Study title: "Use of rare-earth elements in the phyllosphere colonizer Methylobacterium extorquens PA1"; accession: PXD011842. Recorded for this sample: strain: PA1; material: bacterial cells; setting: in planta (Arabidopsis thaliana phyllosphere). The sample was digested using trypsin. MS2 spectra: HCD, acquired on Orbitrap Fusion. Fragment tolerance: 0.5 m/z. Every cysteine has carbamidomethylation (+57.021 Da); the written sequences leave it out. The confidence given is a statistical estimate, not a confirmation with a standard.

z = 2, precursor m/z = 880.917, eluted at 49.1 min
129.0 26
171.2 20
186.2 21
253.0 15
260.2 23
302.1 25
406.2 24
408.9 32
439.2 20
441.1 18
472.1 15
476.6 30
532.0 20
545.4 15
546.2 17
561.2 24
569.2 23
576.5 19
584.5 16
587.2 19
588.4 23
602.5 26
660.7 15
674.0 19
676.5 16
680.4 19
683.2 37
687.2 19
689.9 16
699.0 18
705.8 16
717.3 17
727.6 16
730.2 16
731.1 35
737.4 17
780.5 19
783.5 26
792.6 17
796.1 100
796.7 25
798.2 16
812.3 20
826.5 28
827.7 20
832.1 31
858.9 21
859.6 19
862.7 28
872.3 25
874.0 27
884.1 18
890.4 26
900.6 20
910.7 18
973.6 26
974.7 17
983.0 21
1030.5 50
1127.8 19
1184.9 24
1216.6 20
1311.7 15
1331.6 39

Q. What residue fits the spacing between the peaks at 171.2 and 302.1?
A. The gap amounts to 130.9; the matching residue is methionine (M) at residue mass 131.0.

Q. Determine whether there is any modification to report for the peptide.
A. Nope.

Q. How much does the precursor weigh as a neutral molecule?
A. 1759.819 Da [(m/z − 1.00728) × 2].

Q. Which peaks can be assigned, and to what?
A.
171.2,b2
302.1,b3
406.2,y4
545.4,b5
569.2,y5
588.4,a6
796.1,y15^2
826.5,y8
872.3,precursor-18^2
973.6,y9
974.7,y9 isotope
1030.5,y10
1216.6,y12
1331.6,y13

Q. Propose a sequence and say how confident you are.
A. AVMKDADGFGSLYGSSR
P(correct): 99%

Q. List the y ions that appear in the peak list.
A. y4, y5, y8, y9, y10, y12, y13 and y15.

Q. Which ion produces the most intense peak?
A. You are looking at y15^2 at m/z 796.1, which corresponds to the last 15 residues (MKDADGFGSLYGSSR), charge 2+.

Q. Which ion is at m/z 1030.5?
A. The signal at m/z 1030.5 corresponds to y10, namely the last 10 residues (GFGSLYGSSR), charge 1+.

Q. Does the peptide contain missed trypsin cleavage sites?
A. Cleavage was missed after K4, for a total of 1.